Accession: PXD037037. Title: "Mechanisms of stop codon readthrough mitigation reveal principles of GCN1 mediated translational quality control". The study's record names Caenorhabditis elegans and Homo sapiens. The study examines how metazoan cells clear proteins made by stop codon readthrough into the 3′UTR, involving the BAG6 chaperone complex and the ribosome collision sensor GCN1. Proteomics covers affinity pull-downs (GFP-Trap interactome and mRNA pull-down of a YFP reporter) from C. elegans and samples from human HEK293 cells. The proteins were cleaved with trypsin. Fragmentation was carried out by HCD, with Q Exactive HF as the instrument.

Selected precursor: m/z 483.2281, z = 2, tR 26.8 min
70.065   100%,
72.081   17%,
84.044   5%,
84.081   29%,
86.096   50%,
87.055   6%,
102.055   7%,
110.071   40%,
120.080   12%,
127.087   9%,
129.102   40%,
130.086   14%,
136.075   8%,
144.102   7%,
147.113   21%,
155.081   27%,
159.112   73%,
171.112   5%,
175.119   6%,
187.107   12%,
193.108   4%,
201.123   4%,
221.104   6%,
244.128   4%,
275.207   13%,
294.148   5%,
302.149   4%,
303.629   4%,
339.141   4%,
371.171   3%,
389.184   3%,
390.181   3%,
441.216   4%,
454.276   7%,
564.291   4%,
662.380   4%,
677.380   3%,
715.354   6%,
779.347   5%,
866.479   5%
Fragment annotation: [(147.113, "y1 +K"), (294.148, "y2 +M(ox)"), (441.216, "y3 +F"), (779.347, "y6 +NSH"), (390.181, "y6^2+"), (187.107, "b2 +SV"), (129.102, "y1-H2O"), (130.086, "y1-NH3"), (715.354, "y6-CH4SO"), (159.112, "a2"), (339.141, "internal-NSH"), (72.081, "imm(V)"), (84.081, "imm(K-NH3)"), (87.055, "imm(N)"), (110.071, "imm(H)"), (120.080, "imm(F)")]
Best hit: SVNSHFM(ox)K (prob. 0.55); else something else (prob. 0.45)